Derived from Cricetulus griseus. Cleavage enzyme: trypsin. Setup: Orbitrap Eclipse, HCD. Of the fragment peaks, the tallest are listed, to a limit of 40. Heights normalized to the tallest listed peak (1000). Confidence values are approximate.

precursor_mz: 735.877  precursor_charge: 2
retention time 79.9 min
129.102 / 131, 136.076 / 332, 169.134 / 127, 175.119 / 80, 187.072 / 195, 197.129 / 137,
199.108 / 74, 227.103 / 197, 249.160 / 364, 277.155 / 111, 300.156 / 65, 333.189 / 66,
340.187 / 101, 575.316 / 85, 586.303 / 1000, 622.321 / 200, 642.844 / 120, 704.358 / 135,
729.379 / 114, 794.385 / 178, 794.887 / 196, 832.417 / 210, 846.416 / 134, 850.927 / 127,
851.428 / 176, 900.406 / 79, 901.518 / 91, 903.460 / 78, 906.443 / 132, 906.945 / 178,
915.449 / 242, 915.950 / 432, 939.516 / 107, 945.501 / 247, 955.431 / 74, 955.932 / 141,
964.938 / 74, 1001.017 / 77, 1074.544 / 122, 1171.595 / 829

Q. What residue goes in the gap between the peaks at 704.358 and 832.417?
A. Observed difference: 128.059. Matching residue: glutamine (Q). Residue mass: 128.059.

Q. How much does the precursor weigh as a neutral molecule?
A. Multiplying (m/z − 1.00728) by 2 gives a neutral mass of 1469.739 Da.

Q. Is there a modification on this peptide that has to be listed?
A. No, none.

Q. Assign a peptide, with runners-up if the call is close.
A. DALPELQELEASR (confidence 0.99)

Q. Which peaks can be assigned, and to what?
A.
y1+ 175.119
b2+ 187.072
internal PE-CO 199.108
internal PE 227.103
b3+ 300.156
y3+ 333.189
internal LPE 340.187
y5+ 575.316
y10++ 586.303
y11++ 642.844
y6+ 704.358
y7+ 832.417
y8+ 945.501
y9+ 1074.544
y10+ 1171.595